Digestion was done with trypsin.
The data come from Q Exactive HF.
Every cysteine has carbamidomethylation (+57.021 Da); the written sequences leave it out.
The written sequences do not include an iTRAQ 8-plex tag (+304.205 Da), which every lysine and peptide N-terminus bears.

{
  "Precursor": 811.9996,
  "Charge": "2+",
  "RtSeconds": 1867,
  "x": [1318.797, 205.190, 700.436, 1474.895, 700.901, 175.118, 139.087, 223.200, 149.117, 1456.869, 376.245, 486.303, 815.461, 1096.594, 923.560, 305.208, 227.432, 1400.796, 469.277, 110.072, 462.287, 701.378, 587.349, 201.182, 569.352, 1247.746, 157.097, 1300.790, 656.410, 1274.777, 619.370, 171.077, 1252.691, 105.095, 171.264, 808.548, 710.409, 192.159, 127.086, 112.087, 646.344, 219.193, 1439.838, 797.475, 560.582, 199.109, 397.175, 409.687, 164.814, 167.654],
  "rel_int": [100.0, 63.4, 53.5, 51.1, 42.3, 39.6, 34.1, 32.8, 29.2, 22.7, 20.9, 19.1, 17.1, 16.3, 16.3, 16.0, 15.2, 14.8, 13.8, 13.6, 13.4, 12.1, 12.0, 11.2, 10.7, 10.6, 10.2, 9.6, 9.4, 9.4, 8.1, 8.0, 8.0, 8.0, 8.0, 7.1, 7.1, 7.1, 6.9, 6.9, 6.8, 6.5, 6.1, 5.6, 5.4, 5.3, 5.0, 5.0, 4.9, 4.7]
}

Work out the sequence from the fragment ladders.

In neutral form, the 2+ precursor at m/z 811.9996 has a mass of 1621.985 Da.

Starting from water plus a proton (19.018), the y series reads from the C-terminus:
y1 175.118: +156.100 = R
y? 486.303: +311.185 = a gap of unknown composition
y? 587.349: +101.046 = T
y? 700.436: +113.087 = L/I
y? 815.461: +115.025 = D
y? 1247.746: +432.285 = K(+304.21)
Remaining mass between the last y ion and MH+: 375.25 = A with the terminal +304.21

From the N-terminus, the b series, with one proton (1.007) as its origin:
b1 376.245: +375.238 = A with the terminal +304.21
b2 808.548: +432.303 = K(+304.21)
b3 923.560: +115.012 = D

Result: AKDLT(311.185 Da)R, incomplete where a mass is shown. Mass does not tell L from I, so L stands for either.

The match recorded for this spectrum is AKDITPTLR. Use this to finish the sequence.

The gap of 311.185 is PTL, calculated 311.185.
Total: 1621.998 Da calculated, 1621.985 Da from the precursor.

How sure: 0.99
Interpreted peaks: 112.087 (immonium R-17); 175.118 (y1); 376.245 (b1); 469.277 (y4-17); 486.303 (y4); 569.352 (b5^2); 587.349 (y5); 700.436 (y6); 808.548 (b2); 815.461 (y7); 923.560 (b3); 1247.746 (y8); 1318.797 (b7-17)